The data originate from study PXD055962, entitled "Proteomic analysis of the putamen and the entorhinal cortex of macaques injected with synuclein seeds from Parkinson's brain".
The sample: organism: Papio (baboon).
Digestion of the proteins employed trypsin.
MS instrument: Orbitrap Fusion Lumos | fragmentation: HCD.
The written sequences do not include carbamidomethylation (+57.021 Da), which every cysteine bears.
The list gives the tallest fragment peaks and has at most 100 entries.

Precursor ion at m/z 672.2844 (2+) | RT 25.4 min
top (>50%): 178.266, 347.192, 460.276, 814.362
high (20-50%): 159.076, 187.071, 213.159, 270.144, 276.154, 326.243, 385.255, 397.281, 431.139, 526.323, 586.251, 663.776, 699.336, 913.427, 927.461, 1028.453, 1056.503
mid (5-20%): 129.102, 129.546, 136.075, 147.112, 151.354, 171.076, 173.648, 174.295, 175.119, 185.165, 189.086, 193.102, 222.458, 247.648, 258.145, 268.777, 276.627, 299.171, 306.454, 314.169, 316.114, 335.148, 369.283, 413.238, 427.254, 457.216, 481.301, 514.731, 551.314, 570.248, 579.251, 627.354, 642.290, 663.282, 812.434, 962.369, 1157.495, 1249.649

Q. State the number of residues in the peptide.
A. 11 residues.

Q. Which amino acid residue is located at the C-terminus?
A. R (arginine).

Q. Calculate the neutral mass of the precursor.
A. 1342.554 Da, calculated as (m/z − 1.00728) × 2.

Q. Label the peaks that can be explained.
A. 175.119 -> y(1), 335.148 -> y(2), 586.251 -> y(4), 699.336 -> y(5), 814.362 -> y(6), 913.427 -> y(7), 457.216 -> y(7)++, 1028.453 -> y(8), 514.731 -> y(8)++, 1157.495 -> y(9), 579.251 -> y(9)++, 187.071 -> b(2), 316.114 -> b(3), 431.139 -> b(4), 570.248 -> y(9)-H2O++, 159.076 -> a(2), 663.282 -> p-H2O++, 663.776 -> p-NH3++

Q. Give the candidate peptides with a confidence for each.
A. DAEDVDLNHCR (confidence 99%)

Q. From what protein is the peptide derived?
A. Protein phosphatase 1 regulatory subunit 7 (A0A096ND99, Papio anubis), residues 92 to 102 (other genes whose proteins hold it: 5).

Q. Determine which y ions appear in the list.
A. y1, y2, y4, y5, y6, y7, y8 and y9.